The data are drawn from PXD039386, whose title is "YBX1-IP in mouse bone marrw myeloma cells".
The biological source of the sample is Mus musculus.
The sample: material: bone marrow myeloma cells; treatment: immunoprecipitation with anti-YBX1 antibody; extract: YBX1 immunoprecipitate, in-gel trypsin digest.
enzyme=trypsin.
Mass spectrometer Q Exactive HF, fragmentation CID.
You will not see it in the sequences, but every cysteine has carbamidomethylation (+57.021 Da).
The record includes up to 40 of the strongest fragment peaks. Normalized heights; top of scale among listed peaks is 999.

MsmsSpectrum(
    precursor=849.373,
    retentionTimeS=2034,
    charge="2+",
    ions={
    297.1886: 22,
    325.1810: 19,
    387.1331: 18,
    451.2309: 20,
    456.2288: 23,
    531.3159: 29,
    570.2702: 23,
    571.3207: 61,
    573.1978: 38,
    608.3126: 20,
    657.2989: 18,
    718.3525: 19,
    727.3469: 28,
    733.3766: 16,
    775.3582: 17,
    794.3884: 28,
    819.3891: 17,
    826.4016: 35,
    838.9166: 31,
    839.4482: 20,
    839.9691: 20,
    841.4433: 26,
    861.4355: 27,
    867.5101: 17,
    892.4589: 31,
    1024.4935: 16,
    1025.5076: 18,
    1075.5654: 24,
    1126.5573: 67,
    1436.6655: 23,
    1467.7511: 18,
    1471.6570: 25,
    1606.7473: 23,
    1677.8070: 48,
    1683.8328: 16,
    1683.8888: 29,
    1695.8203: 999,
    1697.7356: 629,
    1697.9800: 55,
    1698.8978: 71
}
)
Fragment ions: 387.1331 (b3), 531.3159 (y5), 573.1978 (b5), 733.3766 (y7), 861.4355 (y8), 1024.4935 (y9), 1471.6570 (y13), 1697.7356 (p)
Candidate peptides:
#1 PECGETYQSDLAEAK (0.90)
Elemental formula: C70H108N18O29S
Calculated monoisotopic mass: 1696.7250 Da
Bonds covered: 7 of 14
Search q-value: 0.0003
Protein: Ras GTPase-activating-like protein IQGAP1 (Iqgap1, Q9JKF1)
Protein positions: 658-672
Protein's organism: Mus musculus
Specificity: one end was not made by the enzyme
Residues the ladder does not order: P1-E2, G4-E5, S9-D10, L11-K15